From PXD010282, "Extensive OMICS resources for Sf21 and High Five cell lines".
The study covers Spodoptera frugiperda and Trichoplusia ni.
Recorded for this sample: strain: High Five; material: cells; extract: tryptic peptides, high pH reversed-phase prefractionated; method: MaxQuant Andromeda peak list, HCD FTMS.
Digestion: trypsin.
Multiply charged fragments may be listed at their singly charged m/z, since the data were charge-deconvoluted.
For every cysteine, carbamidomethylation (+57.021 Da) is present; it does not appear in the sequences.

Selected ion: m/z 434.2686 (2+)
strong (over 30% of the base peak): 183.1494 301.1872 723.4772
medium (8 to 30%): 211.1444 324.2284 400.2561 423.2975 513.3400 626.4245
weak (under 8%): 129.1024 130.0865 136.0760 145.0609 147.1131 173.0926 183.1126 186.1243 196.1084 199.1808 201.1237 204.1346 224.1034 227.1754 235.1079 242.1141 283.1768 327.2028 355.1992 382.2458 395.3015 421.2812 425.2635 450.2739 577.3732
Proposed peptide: GSPLIVPGK, probability 99%
PTMs: none | Calculated monoisotopic mass: 866.5226 Da | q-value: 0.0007 | Measured neutral mass: 866.523 Da | Order not fixed by the main ion series: G1-S2
Ion assignments: 147.1131 (y1+); 204.1346 (y2+); 301.1872 (y3+); 400.2561 (y4+); 513.3400 (y5+); 626.4245 (y6+); 723.4772 (y7+); 145.0609 (b2+); 242.1141 (b3+); 355.1992 (b4+); 129.1024 (y1-H2O+); 130.0865 (y1-NH3+); 186.1243 (y2-H2O+); 283.1768 (y3-H2O+); 382.2458 (y4-H2O+); 224.1034 (b3-H2O+); 450.2739 (b5-H2O+); 327.2028 (a4+); 425.2635 (p-H2O++); 183.1494 (int(PL-CO)); 199.1808 (int(LI-CO)); 211.1444 (int(PL)); 227.1754 (int(LI)); 324.2284 (int(PLI)); 423.2975 (int(PLIV)); 577.3732 (int(PLIVPG))